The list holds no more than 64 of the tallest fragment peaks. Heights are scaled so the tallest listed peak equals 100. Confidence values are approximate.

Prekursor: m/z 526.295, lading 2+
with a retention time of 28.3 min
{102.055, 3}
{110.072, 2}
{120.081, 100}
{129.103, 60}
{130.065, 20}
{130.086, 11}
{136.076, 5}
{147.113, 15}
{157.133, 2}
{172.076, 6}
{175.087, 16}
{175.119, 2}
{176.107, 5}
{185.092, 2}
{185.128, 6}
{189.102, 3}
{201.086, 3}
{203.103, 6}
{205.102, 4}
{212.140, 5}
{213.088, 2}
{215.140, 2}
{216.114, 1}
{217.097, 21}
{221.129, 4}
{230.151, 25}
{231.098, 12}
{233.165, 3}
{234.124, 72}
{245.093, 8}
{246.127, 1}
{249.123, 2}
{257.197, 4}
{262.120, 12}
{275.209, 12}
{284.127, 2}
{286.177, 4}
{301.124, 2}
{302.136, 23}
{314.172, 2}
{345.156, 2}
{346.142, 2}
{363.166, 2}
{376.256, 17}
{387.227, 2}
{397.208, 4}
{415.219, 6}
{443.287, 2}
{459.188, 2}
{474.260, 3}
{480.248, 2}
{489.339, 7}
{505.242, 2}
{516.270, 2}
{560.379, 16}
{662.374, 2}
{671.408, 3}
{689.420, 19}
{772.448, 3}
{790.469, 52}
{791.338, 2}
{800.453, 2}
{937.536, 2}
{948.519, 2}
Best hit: NFTEALTKK
Estimated probability: 0.99
Intensity explained: 81% | Backbone bonds with an ion: 8 of 8 | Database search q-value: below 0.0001 | From protein: Isochorismatase family protein (FUT82_04275, A0A0B7GSU1) | Residues: 88-96 | Precursor neutral mass: 1050.575 Da
Labelled peaks:
{102.055, 3} = Imm-E
{110.072, 2} = unknown
{120.081, 100} = Imm-F
{129.103, 60} = y1-H2O
{130.065, 20} = unknown
{130.086, 11} = y1-NH3
{136.076, 5} = unknown
{147.113, 15} = y1
{157.133, 2} = internal-AL-CO
{172.076, 6} = unknown
{175.087, 16} = unknown
{175.119, 2} = unknown
{176.107, 5} = unknown
{185.092, 2} = unknown
{185.128, 6} = internal-AL
{189.102, 3} = unknown
{201.086, 3} = internal-EA
{203.103, 6} = internal-TE-CO
{205.102, 4} = unknown
{212.140, 5} = internal-TK-H2O
{213.088, 2} = internal-TE-H2O
{215.140, 2} = internal-LT
{216.114, 1} = unknown
{217.097, 21} = unknown
{221.129, 4} = internal-FT-CO
{230.151, 25} = internal-TK
{231.098, 12} = internal-TE
{233.165, 3} = unknown
{234.124, 72} = a2
{245.093, 8} = b2-NH3
{246.127, 1} = unknown
{249.123, 2} = internal-FT
{257.197, 4} = y2-H2O
{262.120, 12} = b2
{275.209, 12} = y2
{284.127, 2} = internal-TEA-H2O
{286.177, 4} = internal-ALT
{301.124, 2} = unknown
{302.136, 23} = internal-TEA
{314.172, 2} = internal-EAL
{345.156, 2} = b3-H2O
{346.142, 2} = b3-NH3
{363.166, 2} = b3
{376.256, 17} = y3
{387.227, 2} = y7-NH3^2
{397.208, 4} = unknown
{415.219, 6} = internal-TEAL
{443.287, 2} = unknown
{459.188, 2} = unknown
{474.260, 3} = unknown
{480.248, 2} = unknown
{489.339, 7} = y4
{505.242, 2} = unknown
{516.270, 2} = unknown
{560.379, 16} = y5
{662.374, 2} = unknown
{671.408, 3} = y6-H2O
{689.420, 19} = y6
{772.448, 3} = unknown
{790.469, 52} = y7
{791.338, 2} = unknown
{800.453, 2} = unknown
{937.536, 2} = y8
{948.519, 2} = unknown

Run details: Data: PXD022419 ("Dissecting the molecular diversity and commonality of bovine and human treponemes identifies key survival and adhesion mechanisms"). Experimental condition: material: cell pellet. The digest was prepared with trypsin. Source instrument: Q Exactive.